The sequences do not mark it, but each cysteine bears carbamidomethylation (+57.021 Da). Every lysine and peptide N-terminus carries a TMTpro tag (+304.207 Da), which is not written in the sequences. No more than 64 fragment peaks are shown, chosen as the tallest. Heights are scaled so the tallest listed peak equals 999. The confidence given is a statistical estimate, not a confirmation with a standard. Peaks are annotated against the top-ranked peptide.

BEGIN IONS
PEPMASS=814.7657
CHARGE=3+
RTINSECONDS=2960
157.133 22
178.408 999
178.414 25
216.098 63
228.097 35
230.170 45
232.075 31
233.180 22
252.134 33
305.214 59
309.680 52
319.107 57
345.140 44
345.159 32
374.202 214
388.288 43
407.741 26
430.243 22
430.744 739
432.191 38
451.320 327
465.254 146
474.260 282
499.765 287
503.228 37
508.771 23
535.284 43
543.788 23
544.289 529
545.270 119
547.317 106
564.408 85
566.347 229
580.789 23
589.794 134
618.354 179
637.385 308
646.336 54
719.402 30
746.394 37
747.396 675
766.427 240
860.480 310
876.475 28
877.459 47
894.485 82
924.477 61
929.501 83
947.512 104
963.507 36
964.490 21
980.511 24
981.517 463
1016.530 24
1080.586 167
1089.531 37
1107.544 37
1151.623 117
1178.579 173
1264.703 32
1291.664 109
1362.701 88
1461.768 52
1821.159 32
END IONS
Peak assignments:
* 451.32 = y1
* 566.35 = y2
* 637.39 = y3
* 766.43 = y4
* 894.49 = y5
* 981.52 = y6
* 1080.59 = y7
* 1151.62 = y8
* 1264.70 = y9
* 547.32 = b4
* 618.35 = b5
* 747.40 = b6
* 860.48 = b7
* 947.51 = b8
* 1107.54 = b9
* 1178.58 = b10
* 1291.66 = b11
* 1362.70 = b12
* 1461.77 = b13
* 876.48 = y5-H2O
* 877.46 = y5-NH3
* 963.51 = y6-H2O
* 964.49 = y6-NH3
* 929.50 = b8-H2O
* 1089.53 = b9-H2O
* 719.40 = a6
* 216.10 = SQ internal
* 232.08 = CA internal
* 319.11 = SCA internal
* 345.14 = SQE internal
* 345.16 = CAL internal
* 432.19 = ISCA internal
* 305.21 = whole tag
Hits:
* GGGAAEISCALAVSQEADK (prob. 99%)
Mods: only the fixed ones
Formula: C90[13C]14H174N24[15N]4O36S
Calculated mass: 2441.2717 Da
Error: +1.4 ppm
Share of listed intensity explained: 51%
Backbone bonds with an ion: 15 of 18
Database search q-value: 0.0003
Protein match: T-complex protein 1 subunit epsilon (CCT5, P48643)
Protein positions: 421-439
Species: Homo sapiens
Termini: one end was not made by the enzyme

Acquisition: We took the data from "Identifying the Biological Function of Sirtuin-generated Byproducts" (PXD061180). The sample was obtained from Homo sapiens. Digestion of the proteins employed trypsin. Mass spectrometer: Orbitrap Fusion Lumos. Fragmentation method: HCD.